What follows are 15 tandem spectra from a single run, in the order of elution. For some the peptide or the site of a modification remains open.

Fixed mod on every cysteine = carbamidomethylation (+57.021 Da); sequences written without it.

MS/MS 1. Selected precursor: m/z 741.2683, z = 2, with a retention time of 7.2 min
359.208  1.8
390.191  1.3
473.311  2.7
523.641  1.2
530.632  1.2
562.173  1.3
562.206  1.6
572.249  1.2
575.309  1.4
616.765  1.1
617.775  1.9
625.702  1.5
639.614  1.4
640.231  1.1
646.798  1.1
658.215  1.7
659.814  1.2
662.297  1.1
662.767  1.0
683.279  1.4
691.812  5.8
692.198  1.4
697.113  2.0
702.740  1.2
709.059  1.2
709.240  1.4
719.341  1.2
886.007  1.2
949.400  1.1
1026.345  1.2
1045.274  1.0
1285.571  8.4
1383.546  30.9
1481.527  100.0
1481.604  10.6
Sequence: S[Phospho]QGCSREAS[Phospho]PSR
P(correct): 45%
Also possible: S[Phospho]QGCS[Phospho]REASPSR - 5%; SQGCS[Phospho]REAS[Phospho]PSR - 5%
Peak annotations (top candidate): 359.208 [y3]; 562.173 [b9 2+]; 1481.527 [precursor]

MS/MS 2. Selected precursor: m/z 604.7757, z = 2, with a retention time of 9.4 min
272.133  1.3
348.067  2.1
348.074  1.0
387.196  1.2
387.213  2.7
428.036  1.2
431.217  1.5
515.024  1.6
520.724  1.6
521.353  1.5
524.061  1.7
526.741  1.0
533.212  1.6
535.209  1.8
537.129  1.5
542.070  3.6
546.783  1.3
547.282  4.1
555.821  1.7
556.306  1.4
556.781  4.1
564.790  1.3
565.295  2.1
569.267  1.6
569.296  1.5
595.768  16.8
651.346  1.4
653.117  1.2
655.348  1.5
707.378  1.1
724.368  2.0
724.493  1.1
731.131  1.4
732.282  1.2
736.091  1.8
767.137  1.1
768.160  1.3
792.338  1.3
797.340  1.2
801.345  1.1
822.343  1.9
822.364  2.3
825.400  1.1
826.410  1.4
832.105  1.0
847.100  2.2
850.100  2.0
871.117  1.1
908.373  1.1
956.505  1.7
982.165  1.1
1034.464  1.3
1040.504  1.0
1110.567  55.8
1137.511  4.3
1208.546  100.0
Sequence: APVSGSRS[Phospho]PDR
P(correct): 90%
Precursor mass error: +1.8 ppm
Peak annotations: 272.133 [y2-H2O]; 387.196 [y3]; 520.724 [y9 2+]; 569.267 [y10 2+]; 595.768 [precursor-H2O 2+]; 655.348 [b7]; 724.368 [b8-H3PO4]; 797.340 [y6]; 822.343 [b8]; 1137.511 [y10]

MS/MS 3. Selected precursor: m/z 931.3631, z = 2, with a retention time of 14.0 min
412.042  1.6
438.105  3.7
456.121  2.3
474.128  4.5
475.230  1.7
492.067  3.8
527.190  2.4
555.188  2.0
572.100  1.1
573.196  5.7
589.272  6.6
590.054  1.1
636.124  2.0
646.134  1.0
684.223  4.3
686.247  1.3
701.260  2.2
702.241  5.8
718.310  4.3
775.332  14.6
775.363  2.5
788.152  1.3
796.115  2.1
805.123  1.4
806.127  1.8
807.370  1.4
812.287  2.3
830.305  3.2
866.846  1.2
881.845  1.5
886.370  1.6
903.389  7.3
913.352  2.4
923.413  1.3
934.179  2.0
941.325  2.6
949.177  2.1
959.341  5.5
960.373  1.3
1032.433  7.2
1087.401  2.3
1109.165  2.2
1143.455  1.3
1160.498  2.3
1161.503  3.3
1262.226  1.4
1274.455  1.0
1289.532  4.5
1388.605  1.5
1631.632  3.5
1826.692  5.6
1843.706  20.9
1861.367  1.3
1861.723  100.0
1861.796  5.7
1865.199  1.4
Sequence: ETY[Phospho]VEQEQGENANDR
P(correct): 99%
Precursor mass error: -2.5 ppm
Peak annotations: 456.121 [b3-H2O]; 474.128 [b3]; 475.230 [y4]; 555.188 [b4-H2O]; 573.196 [b4]; 589.272 [y5]; 684.223 [b5-H2O]; 702.241 [b5]; 718.310 [y6]; 775.332 [y7]; 812.287 [b6-H2O]; 830.305 [b6]; 866.846 [y14 2+]; 886.370 [y8-NH3]; 903.389 [y8]; 941.325 [b7-H2O]; 959.341 [b7]; 1032.433 [y9]; 1087.401 [b8]; 1143.455 [y10-NH3]; 1160.498 [y10]; 1161.503 [y10 isotope]; 1289.532 [y11]; 1388.605 [y12]; 1631.632 [y13]; 1861.723 [precursor]

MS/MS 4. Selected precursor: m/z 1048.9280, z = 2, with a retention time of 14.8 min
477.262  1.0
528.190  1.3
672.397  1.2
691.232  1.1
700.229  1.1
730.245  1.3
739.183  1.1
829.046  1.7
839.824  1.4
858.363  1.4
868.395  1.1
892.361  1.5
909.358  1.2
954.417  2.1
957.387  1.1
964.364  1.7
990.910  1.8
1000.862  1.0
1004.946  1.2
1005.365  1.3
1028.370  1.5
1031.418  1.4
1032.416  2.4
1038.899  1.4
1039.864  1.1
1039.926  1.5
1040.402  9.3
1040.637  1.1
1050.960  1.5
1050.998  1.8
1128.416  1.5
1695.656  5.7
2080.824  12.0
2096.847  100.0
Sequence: QVSSPY[Phospho]SQGESTCETQTK
P(correct): 50%
Also possible: QVSSPYS[Phospho]QGESTCETQTK - 5%
Peak annotations (top candidate): 477.262 [y4]; 839.824 [y14-NH3 2+]; 954.417 [y8]; 957.387 [b8]; 1039.926 [precursor-H2O 2+]; 1040.402 [precursor-NH3 2+]; 1695.656 [y14]; 2096.847 [precursor]

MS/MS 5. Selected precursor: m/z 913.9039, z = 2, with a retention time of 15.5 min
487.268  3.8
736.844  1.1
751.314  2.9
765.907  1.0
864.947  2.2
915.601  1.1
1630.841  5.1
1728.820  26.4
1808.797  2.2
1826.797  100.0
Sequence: THTTALAGRS[Phospho]PS[Phospho]PASGR
P(correct): 35%
Also possible: T[Phospho]HTTALAGRSPS[Phospho]PASGR - 10%; THT[Phospho]TALAGRSPS[Phospho]PASGR - 5%; THTT[Phospho]ALAGRSPS[Phospho]PASGR - 5%
Peak annotations (top candidate): 487.268 [y5]; 751.314 [y7]; 1826.797 [precursor]

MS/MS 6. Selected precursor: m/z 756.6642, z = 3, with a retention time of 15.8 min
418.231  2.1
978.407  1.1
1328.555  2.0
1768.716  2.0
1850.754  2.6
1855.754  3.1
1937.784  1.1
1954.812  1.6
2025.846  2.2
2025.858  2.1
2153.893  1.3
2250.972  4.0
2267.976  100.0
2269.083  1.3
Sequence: LEAVSHTSDMHRGY[Phospho]ADSPSK
P(correct): 90%
Precursor mass error: +1.3 ppm
Peak annotations: 418.231 [y4]; 1328.555 [y11]; 1768.716 [y15]; 1850.754 [b16]; 1855.754 [y16]; 1937.784 [b17]; 1954.812 [y17]; 2025.846 [y18]; 2267.976 [precursor]

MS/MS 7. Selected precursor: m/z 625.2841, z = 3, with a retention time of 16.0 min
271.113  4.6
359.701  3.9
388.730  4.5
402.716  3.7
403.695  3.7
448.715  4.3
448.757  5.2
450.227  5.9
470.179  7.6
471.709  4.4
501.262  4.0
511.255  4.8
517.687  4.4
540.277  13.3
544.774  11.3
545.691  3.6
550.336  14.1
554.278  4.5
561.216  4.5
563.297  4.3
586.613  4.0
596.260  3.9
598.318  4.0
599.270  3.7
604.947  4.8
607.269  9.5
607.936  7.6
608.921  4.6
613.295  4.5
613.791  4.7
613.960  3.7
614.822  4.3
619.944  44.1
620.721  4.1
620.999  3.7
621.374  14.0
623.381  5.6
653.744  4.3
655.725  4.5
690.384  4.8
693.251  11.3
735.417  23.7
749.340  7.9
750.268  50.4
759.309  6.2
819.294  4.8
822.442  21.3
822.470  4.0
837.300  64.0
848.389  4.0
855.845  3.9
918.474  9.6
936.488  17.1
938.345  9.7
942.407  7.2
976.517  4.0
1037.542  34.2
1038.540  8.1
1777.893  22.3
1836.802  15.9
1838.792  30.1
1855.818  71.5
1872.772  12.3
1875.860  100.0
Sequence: KPNPLANSNTSGY[Phospho]SESK
P(correct): 99%
Precursor mass error: +2.7 ppm
Peak annotations: 359.701 [b7-NH3 2+]; 402.716 [b8-H2O 2+]; 450.227 [y4]; 517.687 [y9-H2O 2+]; 550.336 [b5]; 554.278 [b11-NH3 2+]; 561.216 [y10-H2O 2+]; 621.374 [b6]; 653.744 [y12-H2O 2+]; 693.251 [y5]; 735.417 [b7]; 750.268 [y6]; 759.309 [y14-NH3 2+]; 819.294 [y7-H2O]; 822.442 [b8]; 837.300 [y7]; 855.845 [b16-NH3 2+]; 918.474 [b9-H2O]; 936.488 [b9]; 938.345 [y8]; 1037.542 [b10]; 1038.540 [b10 isotope]

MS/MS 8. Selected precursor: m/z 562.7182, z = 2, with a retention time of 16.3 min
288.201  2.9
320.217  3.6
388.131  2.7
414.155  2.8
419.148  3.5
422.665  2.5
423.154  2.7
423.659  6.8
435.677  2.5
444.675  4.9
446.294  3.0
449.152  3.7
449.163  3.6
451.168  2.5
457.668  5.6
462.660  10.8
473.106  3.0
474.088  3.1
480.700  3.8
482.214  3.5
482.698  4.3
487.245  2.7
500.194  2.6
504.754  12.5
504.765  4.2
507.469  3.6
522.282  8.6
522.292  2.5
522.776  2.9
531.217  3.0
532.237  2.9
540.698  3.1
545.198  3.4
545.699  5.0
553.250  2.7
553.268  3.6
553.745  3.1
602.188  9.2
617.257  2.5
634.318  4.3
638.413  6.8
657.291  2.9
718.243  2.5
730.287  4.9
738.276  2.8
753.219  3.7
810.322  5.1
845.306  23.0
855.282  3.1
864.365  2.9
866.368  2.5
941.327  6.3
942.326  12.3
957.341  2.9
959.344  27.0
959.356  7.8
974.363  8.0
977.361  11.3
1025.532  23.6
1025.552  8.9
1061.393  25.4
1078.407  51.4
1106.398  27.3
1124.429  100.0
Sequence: DKKDY[Phospho]DNF
P(correct): 90%
Precursor mass error: -0.4 ppm
Peak annotations: 414.155 [b6-H2O 2+]; 423.154 [b6 2+]; 487.245 [b4]; 730.287 [b5]; 753.219 [y5]; 845.306 [b6]; 941.327 [b7-H2O]; 942.326 [b7-NH3]; 959.356 [b7]; 1124.429 [precursor]

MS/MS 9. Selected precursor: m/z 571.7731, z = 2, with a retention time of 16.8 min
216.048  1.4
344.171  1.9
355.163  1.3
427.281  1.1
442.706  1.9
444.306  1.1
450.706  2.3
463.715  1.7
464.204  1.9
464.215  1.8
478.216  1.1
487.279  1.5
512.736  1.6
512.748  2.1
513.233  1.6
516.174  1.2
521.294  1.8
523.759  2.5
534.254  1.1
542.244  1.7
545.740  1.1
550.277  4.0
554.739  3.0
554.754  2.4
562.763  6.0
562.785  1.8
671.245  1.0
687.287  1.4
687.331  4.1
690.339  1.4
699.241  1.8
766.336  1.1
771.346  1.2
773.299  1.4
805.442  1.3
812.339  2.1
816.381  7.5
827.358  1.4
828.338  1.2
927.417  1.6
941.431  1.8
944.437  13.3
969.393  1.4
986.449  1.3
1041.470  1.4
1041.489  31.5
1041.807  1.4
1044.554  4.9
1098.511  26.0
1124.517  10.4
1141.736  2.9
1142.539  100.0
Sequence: TPQEY[Phospho]LRR
P(correct): 99%
Precursor mass error: +3.1 ppm
Peak annotations: 344.171 [y4 2+]; 355.163 [internal PQE]; 427.281 [y3-NH3]; 444.306 [y3]; 463.715 [y6-H2O 2+]; 464.204 [y6-NH3 2+]; 464.215 [y6-H2O 2+ isotope]; 512.736 [y7-NH3 2+]; 562.763 [precursor-H2O 2+]; 671.245 [a5]; 687.331 [y4]; 699.241 [b5]; 816.381 [y5]; 927.417 [y6-NH3]; 944.437 [y6]; 1041.489 [y7]; 1142.539 [precursor]

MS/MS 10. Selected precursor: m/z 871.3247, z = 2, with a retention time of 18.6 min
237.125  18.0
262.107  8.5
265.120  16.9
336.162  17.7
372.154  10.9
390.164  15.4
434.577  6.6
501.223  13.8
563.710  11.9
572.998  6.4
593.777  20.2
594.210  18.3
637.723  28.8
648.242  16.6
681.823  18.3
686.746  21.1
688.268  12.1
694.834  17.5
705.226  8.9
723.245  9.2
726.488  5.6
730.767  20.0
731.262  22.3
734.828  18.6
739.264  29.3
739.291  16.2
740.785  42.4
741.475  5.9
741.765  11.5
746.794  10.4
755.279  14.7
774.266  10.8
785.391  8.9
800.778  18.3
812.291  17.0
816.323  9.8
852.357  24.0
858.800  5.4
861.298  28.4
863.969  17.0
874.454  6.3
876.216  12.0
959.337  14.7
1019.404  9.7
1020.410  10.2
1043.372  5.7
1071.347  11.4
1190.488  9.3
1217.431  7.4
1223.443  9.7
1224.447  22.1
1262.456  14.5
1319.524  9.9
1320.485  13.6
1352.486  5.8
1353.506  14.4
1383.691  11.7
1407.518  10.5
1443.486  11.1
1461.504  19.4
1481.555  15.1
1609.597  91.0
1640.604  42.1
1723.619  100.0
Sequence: TYASGY[Phospho]AHYEEQEN
P(correct): 98%
Precursor mass error: +2.5 ppm
Peak annotations: 237.125 [a2]; 262.107 [y2]; 265.120 [b2]; 336.162 [b3]; 372.154 [y3-H2O]; 390.164 [y3]; 648.242 [y5]; 705.226 [b6-H2O]; 723.245 [b6]; 730.767 [y12-NH3 2+]; 731.262 [y12-NH3 2+ isotope]; 739.264 [y12 2+]; 740.785 [b12 2+]; 812.291 [y13-NH3 2+]; 1019.404 [y8]; 1020.410 [y8 isotope]; 1223.443 [b10]; 1262.456 [y9]; 1352.486 [b11]; 1609.597 [b13]; 1640.604 [y13]

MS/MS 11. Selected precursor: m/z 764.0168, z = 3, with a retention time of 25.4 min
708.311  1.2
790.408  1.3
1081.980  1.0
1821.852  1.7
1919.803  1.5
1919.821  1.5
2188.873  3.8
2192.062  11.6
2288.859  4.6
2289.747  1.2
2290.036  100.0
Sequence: KLEPLS[Phospho]QDEDQHADLTQSR
P(correct): 50%
Also possible: KLEPLSQDEDQHADLTQS[Phospho]R - 5%
Peak annotations (top candidate): 790.408 [y7]; 1821.852 [y16-H3PO4]; 1919.821 [y16]; 2290.036 [precursor]

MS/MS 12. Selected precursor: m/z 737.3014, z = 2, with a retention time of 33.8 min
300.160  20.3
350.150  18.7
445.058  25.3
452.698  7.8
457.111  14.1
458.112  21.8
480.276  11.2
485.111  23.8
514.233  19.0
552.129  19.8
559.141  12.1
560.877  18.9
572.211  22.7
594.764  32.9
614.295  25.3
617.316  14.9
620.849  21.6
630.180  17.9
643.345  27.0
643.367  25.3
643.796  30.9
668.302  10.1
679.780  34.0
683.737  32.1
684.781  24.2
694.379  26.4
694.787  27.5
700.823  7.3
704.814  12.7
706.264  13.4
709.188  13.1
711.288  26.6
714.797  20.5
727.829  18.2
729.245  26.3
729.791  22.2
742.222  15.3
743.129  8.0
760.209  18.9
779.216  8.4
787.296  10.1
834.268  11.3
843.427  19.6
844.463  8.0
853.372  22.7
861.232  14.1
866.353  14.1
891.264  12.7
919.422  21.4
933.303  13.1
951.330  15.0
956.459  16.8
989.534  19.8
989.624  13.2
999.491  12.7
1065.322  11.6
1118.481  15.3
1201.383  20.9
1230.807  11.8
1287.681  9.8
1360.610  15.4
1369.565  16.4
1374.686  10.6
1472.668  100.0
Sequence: S[Phospho]NGYEEAYSVFK
P(correct): 45%
Also possible: SNGY[Phospho]EEAYSVFK - 45%
Peak annotations (top candidate): 480.276 [y4]; 485.111 [b4-NH3]; 643.345 [y5]; 742.222 [b6-H2O]; 760.209 [b6]; 843.427 [y7]

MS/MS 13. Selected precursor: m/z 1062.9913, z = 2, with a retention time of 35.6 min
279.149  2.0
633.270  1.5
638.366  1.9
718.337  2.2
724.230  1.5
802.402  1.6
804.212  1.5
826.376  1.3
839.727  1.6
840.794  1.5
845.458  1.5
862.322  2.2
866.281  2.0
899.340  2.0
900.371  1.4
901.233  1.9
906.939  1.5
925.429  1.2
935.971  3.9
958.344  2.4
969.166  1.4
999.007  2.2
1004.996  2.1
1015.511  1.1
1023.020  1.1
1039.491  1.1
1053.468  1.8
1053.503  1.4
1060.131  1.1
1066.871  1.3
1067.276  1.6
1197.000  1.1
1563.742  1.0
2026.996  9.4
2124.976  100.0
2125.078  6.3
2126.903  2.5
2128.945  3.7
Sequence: SS[Phospho]PPLRT[Phospho]PDVLESSGPAVR
P(correct): 70%
Also possible: S[Phospho]SPPLRT[Phospho]PDVLESSGPAVR - 20%
Peak annotations (top candidate): 802.402 [y8]; 899.340 [b7]; 935.971 [y17 2+]; 1563.742 [y14]; 2124.976 [precursor]

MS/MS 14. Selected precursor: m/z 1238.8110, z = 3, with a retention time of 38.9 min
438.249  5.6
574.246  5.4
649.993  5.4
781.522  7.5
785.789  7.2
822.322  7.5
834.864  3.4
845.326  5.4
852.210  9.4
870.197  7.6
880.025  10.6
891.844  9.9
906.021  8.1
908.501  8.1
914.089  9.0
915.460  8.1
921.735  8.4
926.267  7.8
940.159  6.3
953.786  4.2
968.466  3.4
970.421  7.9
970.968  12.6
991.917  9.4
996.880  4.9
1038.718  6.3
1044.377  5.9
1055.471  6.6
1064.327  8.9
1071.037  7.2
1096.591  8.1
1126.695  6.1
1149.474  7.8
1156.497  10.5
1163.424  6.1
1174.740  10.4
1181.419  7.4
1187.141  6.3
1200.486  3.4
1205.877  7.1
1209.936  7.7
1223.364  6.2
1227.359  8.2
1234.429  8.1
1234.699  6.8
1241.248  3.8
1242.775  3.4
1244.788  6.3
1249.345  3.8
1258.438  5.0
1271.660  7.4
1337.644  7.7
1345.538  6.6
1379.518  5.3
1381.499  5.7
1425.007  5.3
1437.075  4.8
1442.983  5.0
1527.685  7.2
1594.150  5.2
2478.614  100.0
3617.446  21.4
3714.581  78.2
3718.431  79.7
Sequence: GAVENEEDLPELS[Phospho]DS[Phospho]GDEAAWEDEDDADLPHGK
P(correct): 60%
Peak annotations: 438.249 [y4]; 834.864 [y15 2+]; 1209.936 [y21 2+]; 1379.518 [y24 2+]

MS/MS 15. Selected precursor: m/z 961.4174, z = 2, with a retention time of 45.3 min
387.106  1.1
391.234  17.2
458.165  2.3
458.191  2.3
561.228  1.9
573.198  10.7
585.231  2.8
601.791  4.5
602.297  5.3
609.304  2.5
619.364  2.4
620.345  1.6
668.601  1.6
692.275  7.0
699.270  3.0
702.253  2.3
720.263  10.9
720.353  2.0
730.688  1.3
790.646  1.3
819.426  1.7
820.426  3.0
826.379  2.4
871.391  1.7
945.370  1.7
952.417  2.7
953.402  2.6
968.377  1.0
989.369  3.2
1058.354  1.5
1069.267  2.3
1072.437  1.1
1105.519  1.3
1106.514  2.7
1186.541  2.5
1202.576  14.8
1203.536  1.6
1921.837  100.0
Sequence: TLY[Phospho]DFPGNDAEDLPFK
P(correct): 85%
Precursor mass error: +1.0 ppm
Peak annotations: 391.234 [y3]; 458.165 [b3]; 573.198 [b4]; 601.791 [y11 2+]; 602.297 [y11 2+ isotope]; 692.275 [a5]; 702.253 [b5-H2O]; 720.263 [b5]; 819.426 [y7]; 952.417 [precursor-H2O 2+]; 1105.519 [y10]; 1202.576 [y11]; 1921.837 [precursor]

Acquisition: Sample species: Homo sapiens. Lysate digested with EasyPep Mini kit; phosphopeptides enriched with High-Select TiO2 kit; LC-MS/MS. Conditions of this sample: strain: HEK293T; material: cell lysate; extract: TiO2 phosphopeptide enrichment. For digestion, trypsin was used.